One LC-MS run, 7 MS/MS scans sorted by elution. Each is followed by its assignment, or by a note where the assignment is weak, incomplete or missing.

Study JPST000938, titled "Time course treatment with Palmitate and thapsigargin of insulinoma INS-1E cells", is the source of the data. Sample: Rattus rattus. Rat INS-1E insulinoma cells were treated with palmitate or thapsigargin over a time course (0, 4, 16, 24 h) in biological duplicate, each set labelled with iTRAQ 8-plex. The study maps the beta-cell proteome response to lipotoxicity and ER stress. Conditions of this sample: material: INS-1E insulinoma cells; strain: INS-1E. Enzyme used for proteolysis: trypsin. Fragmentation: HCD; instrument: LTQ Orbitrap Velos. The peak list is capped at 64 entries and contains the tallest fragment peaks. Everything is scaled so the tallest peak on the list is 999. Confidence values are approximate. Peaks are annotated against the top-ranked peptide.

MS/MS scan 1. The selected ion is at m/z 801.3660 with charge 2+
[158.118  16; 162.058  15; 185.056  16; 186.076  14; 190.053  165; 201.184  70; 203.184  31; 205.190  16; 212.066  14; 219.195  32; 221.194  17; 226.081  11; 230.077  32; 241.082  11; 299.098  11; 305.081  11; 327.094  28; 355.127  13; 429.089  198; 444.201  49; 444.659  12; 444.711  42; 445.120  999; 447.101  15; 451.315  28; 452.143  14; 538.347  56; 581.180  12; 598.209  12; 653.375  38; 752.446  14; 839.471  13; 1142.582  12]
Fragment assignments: 451.315 = y1, 538.347 = y2, 653.375 = y3, 752.446 = y4, 839.471 = y5, 190.053 = b1, 305.081 = b2, 241.082 = b2-CH4SO, 355.127 = b3-CH4SO, 598.209 = b5-CH4SO, 162.058 = a1
Rank 1: (ac)-M(ox)DNNETSVDSK(itraq8)
Confidence: high, 99%
Modified residues: acetylation on the N-terminus, oxidation on M1 and an iTRAQ 8-plex tag on K11
Matched intensity: 18%

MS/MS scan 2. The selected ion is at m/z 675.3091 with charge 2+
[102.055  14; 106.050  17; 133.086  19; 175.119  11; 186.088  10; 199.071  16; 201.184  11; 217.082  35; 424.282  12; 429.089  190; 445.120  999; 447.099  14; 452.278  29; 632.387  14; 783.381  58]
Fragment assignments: 106.050 = y1, 452.278 = b1, 783.381 = b4, 217.082 = y2-H2O, 424.282 = a1, 102.055 = imm E
Rank 1: (itraq8)-FSEDFGQES
Confidence: fairly high, 90%
Modified residues: an iTRAQ 8-plex tag on the N-terminus
Matched intensity: 11%

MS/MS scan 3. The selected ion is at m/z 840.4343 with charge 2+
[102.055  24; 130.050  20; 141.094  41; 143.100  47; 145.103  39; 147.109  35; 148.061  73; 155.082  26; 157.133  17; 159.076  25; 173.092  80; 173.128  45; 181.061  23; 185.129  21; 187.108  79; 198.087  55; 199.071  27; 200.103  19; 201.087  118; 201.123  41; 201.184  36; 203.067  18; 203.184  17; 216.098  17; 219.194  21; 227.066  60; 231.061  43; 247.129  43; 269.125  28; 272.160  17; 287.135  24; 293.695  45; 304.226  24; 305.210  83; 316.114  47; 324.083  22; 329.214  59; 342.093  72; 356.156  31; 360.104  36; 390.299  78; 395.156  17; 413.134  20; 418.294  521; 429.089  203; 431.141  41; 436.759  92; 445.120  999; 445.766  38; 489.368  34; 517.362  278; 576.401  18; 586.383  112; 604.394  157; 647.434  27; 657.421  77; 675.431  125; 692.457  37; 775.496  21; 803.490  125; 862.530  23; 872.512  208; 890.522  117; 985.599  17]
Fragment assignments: 148.061 = y1, 247.129 = y2, 418.294 = b1, 517.362 = b2, 604.394 = b3, 675.431 = b4, 803.490 = b5, 890.522 = b6, 130.050 = y1-H2O, 586.383 = b3-H2O, 657.421 = b4-H2O, 872.512 = b6-H2O, 985.599 = b7-H2O, 390.299 = a1, 489.368 = a2, 576.401 = a3, 647.434 = a4, 775.496 = a5, 862.530 = a6, 157.133 = internal-LA-CO, 159.076 = internal-SA, 173.092 = internal-AE-CO, 173.128 = internal-SL-CO, 185.129 = internal-LA, 187.108 = internal-VS, 198.087 = internal-QS-H2O, 200.103 = internal-AQ, 201.087 = internal-AE, 201.123 = internal-SL, 203.067 = internal-DD-CO, 216.098 = internal-QS, 231.061 = internal-DD, 269.125 = internal-SAQ-H2O, 272.160 = internal-SLA, 287.135 = internal-SAQ, 316.114 = internal-AED, 342.093 = internal-EDD-H2O, 360.104 = internal-EDD, 431.141 = internal-AEDD, 102.055 = imm E, 305.210 = tag ion
Rank 1: (itraq8)-IVSAQSLAEDDVE
Confidence: high, 99%
Modified residues: an iTRAQ 8-plex tag on the N-terminus
Matched intensity: 61%

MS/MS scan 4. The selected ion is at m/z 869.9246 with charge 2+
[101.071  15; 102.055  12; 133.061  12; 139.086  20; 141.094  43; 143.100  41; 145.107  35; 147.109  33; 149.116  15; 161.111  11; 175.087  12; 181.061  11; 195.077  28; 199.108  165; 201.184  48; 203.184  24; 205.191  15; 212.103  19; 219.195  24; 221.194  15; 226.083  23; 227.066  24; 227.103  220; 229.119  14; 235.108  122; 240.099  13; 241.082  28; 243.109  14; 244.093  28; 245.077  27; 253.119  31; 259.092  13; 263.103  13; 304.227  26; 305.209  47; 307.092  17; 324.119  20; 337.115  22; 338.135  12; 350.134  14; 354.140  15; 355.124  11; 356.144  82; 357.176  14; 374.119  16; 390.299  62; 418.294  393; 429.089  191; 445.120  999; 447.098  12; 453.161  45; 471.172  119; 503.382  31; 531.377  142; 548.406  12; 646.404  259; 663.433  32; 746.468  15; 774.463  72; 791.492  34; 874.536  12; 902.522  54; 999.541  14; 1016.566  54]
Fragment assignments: 253.119 = y2, 418.294 = b1, 531.377 = b2, 646.404 = b3, 774.463 = b4, 902.522 = b5, 1016.566 = b6, 235.108 = y2-H2O, 350.134 = y3-H2O, 999.541 = b6-NH3, 390.299 = a1, 503.382 = a2, 746.468 = a4, 874.536 = a5, 338.135 = internal-PEE-H2O, 356.144 = internal-PEE, 357.176 = internal-LDQ, 374.119 = internal-EED, 471.172 = internal-PEED, 101.071 = imm Q, 102.055 = imm E, 305.209 = tag ion
Rank 1: (itraq8)-LLDQQNPEEDFS
Confidence: fairly high, 95%
Modified residues: an iTRAQ 8-plex tag on the N-terminus
Matched intensity: 40%

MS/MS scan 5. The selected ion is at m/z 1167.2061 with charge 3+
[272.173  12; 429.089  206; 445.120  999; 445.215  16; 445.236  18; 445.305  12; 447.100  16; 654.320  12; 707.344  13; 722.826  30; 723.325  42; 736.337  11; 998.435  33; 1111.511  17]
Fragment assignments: 272.173 = y2, 707.344 = y6, 722.826 = y13²⁺, 736.337 = b4, 998.435 = b6, 1111.511 = b7, 723.325 = y13²⁺ M+1
Rank 1: (itraq8)-DNSDFDLLTVSETANEPPQDEGNSFNSPR
Confidence: low, 60%

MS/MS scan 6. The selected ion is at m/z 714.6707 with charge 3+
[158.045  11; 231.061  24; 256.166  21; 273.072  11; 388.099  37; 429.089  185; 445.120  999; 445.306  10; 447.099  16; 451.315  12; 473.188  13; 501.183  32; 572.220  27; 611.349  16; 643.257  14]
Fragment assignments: 451.315 = y1, 611.349 = y2, 158.045 = b1, 273.072 = b2, 388.099 = b3, 501.183 = b4, 572.220 = b5, 643.257 = b6, 473.188 = a4
Rank 1: (ac)-DDDIAALVVDNGSGM(ox)C(cam)K(itraq8)
Confidence: fairly high, 90%
Modified residues: acetylation on the N-terminus, oxidation on M15, carbamidomethylation on C16 and an iTRAQ 8-plex tag on K17
Matched intensity: 12%

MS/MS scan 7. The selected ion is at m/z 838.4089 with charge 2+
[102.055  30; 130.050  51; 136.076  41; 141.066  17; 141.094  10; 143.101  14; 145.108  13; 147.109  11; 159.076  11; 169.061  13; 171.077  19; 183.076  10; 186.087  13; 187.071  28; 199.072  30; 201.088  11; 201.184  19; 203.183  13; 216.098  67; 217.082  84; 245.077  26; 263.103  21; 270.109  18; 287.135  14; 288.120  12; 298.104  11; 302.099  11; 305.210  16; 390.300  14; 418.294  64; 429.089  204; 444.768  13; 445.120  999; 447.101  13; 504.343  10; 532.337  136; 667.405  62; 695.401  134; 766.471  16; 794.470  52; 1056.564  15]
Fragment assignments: 418.294 = b1, 532.337 = b2, 695.401 = b3, 794.470 = b4, 1056.564 = b6, 102.055 = y1-H2O, 216.098 = y2-H2O, 217.082 = y2-NH3, 287.135 = y3-H2O, 288.120 = y3-NH3, 390.300 = a1, 504.343 = a2, 667.405 = a3, 766.471 = a4, 302.099 = internal-DEG, 136.076 = imm Y, 305.210 = tag ion
Rank 1: (itraq8)-LNYVFDEGEANT
Confidence: fairly high, 90%
Modified residues: an iTRAQ 8-plex tag on the N-terminus
Matched intensity: 33%